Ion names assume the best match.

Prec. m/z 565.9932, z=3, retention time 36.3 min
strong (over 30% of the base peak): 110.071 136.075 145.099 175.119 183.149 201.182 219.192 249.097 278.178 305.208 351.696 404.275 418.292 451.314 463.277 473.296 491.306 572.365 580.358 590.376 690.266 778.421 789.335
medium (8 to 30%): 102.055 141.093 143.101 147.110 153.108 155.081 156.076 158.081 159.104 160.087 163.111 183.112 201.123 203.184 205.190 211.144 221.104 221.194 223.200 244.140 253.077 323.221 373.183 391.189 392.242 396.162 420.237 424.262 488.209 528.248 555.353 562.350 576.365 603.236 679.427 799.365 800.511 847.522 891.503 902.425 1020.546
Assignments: 451.314 -> y1 | 580.358 -> y2 | 847.522 -> y5 | 424.262 -> y5 2+ | 418.292 -> b1 | 555.353 -> b2 | 278.178 -> b2 2+ | 351.696 -> b3 2+ | 562.350 -> y2-H2O | 102.055 -> imm E | 110.071 -> imm H | 305.208 -> tag ion
Hits:
  [+304.2054]-IHM[+15.9949]FPGLEK[+304.2054]: almost certain, 99%
Modifications: an iTRAQ 8-plex tag on the N-terminus, oxidation on M3 and an iTRAQ 8-plex tag on K9 | Formula: C64[13C]14H126N18[15N]2O19S | Precursor mass error: -3.6 ppm | Share of listed intensity explained: 25% | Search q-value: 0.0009 | From protein: Lysine--tRNA ligase (C7M84_017524, A0A3R7QE51) | Residues: 407-415 | Organism: Penaeus vannamei

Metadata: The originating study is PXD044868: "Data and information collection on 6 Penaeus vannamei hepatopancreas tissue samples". The sample comes from Penaeus vannamei. Conditions of this sample: material: hepatopancreas; treatment: white spot syndrome virus infection; time: 12 h post infection. The digestion used trypsin. The spectra were recorded on Q Exactive HF.